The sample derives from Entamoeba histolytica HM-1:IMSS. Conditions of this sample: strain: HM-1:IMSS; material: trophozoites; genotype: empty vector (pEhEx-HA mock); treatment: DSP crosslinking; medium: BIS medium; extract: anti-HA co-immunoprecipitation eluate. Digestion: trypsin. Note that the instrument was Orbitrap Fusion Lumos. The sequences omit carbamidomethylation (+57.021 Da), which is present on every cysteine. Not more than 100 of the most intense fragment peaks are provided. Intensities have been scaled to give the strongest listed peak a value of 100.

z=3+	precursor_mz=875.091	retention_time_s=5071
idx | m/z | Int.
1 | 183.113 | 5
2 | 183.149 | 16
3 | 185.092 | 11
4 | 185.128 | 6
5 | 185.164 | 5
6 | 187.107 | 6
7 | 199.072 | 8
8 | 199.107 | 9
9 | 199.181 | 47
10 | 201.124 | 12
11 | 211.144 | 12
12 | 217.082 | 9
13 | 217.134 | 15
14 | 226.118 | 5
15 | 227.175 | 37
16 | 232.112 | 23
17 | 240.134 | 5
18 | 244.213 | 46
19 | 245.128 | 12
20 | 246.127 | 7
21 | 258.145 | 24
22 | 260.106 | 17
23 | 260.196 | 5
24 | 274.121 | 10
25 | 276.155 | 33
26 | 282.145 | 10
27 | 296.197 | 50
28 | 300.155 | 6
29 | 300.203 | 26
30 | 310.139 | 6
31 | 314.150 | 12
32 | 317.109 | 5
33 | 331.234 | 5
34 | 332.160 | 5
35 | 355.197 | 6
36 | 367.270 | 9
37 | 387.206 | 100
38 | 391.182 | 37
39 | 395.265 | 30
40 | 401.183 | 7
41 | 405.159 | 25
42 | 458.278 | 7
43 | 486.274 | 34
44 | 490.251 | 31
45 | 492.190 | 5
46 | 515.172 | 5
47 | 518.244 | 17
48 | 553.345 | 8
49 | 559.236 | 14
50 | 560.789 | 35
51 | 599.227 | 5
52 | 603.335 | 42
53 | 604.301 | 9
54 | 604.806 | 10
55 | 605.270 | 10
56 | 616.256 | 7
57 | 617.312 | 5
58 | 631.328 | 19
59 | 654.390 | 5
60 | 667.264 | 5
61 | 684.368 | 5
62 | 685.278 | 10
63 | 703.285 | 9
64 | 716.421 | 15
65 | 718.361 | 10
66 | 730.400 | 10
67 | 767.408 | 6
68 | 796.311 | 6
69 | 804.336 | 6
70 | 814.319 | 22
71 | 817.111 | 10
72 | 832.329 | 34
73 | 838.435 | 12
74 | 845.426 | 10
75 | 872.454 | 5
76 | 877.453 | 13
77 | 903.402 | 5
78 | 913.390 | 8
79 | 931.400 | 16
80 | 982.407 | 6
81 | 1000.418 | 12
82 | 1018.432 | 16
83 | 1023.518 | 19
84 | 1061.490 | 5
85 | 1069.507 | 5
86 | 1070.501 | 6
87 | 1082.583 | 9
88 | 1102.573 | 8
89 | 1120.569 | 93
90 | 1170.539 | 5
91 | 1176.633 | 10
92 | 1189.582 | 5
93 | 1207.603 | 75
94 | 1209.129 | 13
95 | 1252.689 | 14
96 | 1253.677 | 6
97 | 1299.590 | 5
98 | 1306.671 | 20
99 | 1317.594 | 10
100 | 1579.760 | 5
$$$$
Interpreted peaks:
276.155,y2 +EK
391.182,y3 +D
490.251,y4 +V
603.335,y5 +L
716.421,y6 +I
1023.518,y8 +FC
1120.569,y9 +P
560.789,y9++
1207.603,y10 +S
604.301,y10++
1306.671,y11 +V
718.361,y12++ +E
1579.760,y14 +GS
1069.507,y20++
227.175,b2 +LI
387.206,b3 +C
486.274,b4 +V
684.368,b6 +PT
872.454,b8 +TS
1317.594,b13
258.145,y2-H2O
1189.582,y10-H2O
767.408,b7-H2O
1170.539,b12-H2O
1299.590,b13-H2O
199.181,a2
458.278,a4
185.092,int SP
187.107,int VS
199.072,int SE-H2O
199.107,int PT
217.082,int SE
217.134,int PF-CO
232.112,int CV-CO
245.128,int PF
246.127,int IC-CO
260.106,int CV
274.121,int IC
282.145,int PTT-H2O
300.155,int PTT
314.150,int SPF-H2O
317.109,int SGN(+0.98)G
332.160,int SPF
405.159,int PFC
492.190,int SPFC
518.244,int PFCI
559.236,int PTTSGN(+0.98)
631.328,int PFCIL
730.400,int PFCILV
604.806,y10++ iso1
Possible peptides:
1. LICVPTTSGN(+0.98)GSEVSPFCILVDEK (probable)
PTMs: deamidation on N10; Molecular formula: C113H183N27O40S2; Monoisotopic mass: 2622.2557 Da; Species: Entamoeba histolytica; Measured neutral mass: 2622.251 Da; Residues whose order the peaks leave open: P5-T6, T7-S8, G9-N10, G11-S12, F17-C18, E23-K24